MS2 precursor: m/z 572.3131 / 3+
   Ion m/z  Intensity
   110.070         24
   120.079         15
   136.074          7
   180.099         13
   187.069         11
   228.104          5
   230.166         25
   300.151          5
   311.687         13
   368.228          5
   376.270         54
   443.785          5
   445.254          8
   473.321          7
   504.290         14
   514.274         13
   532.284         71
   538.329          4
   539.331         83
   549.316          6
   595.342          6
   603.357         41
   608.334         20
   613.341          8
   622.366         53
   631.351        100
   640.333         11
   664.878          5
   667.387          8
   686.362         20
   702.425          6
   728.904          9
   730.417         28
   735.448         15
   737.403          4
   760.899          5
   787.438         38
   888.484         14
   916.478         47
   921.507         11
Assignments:
- imm(Y), 136.074
- internal GE, 187.069
- tag ion, 230.166
- internal GEL, 300.151
- y1, 376.270
- b3, 445.254
- a4, 504.290
- b4-H2O, 514.274
- b4, 532.284
- y2, 539.331
- a5, 603.357
- b5-H2O, 613.341
- y3-CH4SO, 622.366
- b5, 631.351
- y3, 686.362
- a6, 702.425
- b6, 730.417
- y4-CH4SO, 735.448
- b7, 787.438
- a8, 888.484
- b8, 916.478
- y6-CH4SO, 921.507
Suggested sequence: (tmt)-GTGSVVGELM(ox)YK(tmt), 99%
Formula: C70[13C]8H129N15[15N]2O23S; Theoretical neutral mass: 1713.9377 Da; Mass error: -11.8 ppm; Matched intensity: 80%; Backbone bonds with an ion: 9 of 11; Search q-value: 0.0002; Taxon: Mus musculus; Measured neutral mass: 1713.917 Da

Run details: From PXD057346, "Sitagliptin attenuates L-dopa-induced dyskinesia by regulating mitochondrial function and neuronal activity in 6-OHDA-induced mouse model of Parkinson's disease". Origin (species): Mus musculus. Sample conditions: run type: fraction series; material: striatum; mixed conditions: vehicle + L-dopa and sitagliptin + L-dopa; fraction: fraction 07. Digestion was done with trypsin. Spectra were recorded on Orbitrap Exploris 240 using HCD fragmentation.